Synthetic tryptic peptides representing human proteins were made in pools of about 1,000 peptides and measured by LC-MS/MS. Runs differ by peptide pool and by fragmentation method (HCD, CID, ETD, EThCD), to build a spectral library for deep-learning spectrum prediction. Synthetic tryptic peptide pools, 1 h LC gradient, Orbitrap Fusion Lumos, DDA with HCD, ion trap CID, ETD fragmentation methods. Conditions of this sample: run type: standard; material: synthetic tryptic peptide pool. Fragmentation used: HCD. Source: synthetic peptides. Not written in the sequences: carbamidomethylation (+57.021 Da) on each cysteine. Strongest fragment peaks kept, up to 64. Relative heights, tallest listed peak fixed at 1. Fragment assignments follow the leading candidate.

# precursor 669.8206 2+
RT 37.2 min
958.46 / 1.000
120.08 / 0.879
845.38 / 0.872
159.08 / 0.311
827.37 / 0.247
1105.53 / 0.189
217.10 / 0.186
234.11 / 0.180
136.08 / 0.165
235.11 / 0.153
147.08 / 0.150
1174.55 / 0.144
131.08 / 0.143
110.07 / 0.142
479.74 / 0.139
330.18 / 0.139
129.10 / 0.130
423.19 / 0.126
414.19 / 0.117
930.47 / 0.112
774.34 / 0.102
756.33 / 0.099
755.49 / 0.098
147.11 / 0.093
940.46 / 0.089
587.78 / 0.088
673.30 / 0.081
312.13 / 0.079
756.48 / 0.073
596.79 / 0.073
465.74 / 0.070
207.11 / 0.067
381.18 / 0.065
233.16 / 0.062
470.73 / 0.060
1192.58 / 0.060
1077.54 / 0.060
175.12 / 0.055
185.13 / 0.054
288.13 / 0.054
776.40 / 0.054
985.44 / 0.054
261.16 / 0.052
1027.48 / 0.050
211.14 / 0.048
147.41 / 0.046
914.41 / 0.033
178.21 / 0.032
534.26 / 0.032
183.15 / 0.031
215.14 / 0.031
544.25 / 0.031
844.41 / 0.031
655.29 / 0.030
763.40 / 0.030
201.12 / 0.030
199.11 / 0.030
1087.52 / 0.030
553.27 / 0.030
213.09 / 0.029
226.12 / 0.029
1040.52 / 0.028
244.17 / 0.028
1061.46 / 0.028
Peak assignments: y2 147.08 | y3 234.11 | y4 381.18 | b3 312.13 | b6 673.30 | b7 774.34 | b8 845.38 | b8²⁺ 423.19 | b9 958.46 | b9²⁺ 479.74 | b10 1105.53 | b10²⁺ 553.27 | b11²⁺ 596.79 | b6-H2O 655.29 | b7-H2O 756.33 | b8-H2O 827.37 | b8-H2O²⁺ 414.19 | b9-H2O 940.46 | b9-H2O²⁺ 470.73 | b10-H2O 1087.52 | b11-H2O 1174.55 | b11-H2O²⁺ 587.78 | a9 930.47 | a10 1077.54 | internal SA-CO 131.08 | internal SA 159.08 | internal AL 185.13 | internal PT 199.11 | internal FS-CO 207.11 | internal FS-H2O 217.10 | internal LF-CO 233.16 | internal FS 235.11 | internal LF 261.16 | internal PTYTA 534.26 | imm H 110.07 | imm F 120.08 | imm Y 136.08
Possible identities:
  SSHPTYTALFSAG	almost certain
Modified residues: none
Cleavages seen: 7 of 12
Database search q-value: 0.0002
Precursor neutral mass: 1337.627 Da